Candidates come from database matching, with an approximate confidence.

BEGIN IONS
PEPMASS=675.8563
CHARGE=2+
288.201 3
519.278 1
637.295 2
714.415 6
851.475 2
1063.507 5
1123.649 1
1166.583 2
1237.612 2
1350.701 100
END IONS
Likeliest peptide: IAEGEHPK[hydroxyisobutyryl]DIR (likely, 80%)
Labelled peaks: 288.201 = y(2), 519.278 = y(8)^2, 637.295 = b(6), 714.415 = y(5), 851.475 = y(6), 1063.507 = b(9), 1166.583 = y(9), 1237.612 = y(10), 1350.701 = parent

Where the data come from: The specimen is from Mus musculus. Sample details: material: kidney. The peptides result from digestion with trypsin. Mass spectrometer: timsTOF Pro. Fragment peaks have been charge-reduced to 1+ wherever their charge could be determined.